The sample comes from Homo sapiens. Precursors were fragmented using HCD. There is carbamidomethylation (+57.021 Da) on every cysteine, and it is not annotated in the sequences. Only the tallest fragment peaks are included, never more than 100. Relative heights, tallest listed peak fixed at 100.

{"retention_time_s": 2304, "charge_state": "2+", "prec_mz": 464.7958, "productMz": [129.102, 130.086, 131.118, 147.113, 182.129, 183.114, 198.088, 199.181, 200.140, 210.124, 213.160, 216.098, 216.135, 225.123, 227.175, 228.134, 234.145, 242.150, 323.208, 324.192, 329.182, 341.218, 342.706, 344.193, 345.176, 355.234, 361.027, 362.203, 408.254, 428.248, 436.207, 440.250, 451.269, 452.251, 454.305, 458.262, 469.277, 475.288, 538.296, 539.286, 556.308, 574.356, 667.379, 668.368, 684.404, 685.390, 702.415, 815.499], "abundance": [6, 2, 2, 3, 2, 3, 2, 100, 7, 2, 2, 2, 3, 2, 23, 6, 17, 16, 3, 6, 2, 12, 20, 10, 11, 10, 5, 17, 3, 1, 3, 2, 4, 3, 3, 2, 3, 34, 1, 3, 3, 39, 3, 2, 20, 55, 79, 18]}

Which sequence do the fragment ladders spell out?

The neutral mass is 927.577 Da for the 2+ precursor at m/z 464.7958.

y series, C-terminal end first, starting from the mass of water plus a proton (19.018):
y1 147.113: +128.095 = K
y2 234.145: +87.032 = S
y3 362.203: +128.058 = Q
y4 475.288: +113.085 = L/I
y5 574.356: +99.068 = V
y6 702.415: +128.059 = Q
y7 815.499: +113.084 = L/I
Mass difference, last y ion to MH+: 113.09 = L/I

b ions read from the N-terminal end; the starting point is a proton (1.007):
b2 227.175: +226.168 = tentatively L/I + L/I
b3 355.234: +128.059 = Q
b4 454.305: +99.071 = V

The peptide assignment is IIQVLQSK, for which the calculated mass is 927.575 Da. The ladders do not distinguish L from I.

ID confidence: 99%
Labelled peaks: 199.181 a2, 702.415 y6, 685.390 y6-NH3, 574.356 y5, 475.288 y4, 227.175 b2, 342.706 y6-H2O^2, 684.404 y6-H2O, 815.499 y7, 234.145 y2, 362.203 y3, 242.150 int IQ, 341.218 int IQV, 345.176 y3-NH3, 355.234 b3, 344.193 y3-H2O, 200.140 int QV-CO, 129.102 y1-H2O, 228.134 int QV, 147.113 y1, 216.135 y2-H2O, 408.254 y7^2, 454.305 b4, 469.277 int QVLQ, 216.098 int QS, 458.262 y4-NH3, 213.160 int VL, 329.182 int LQS, 198.088 int QS-H2O, 130.086 y1-NH3, 428.248 int VLQS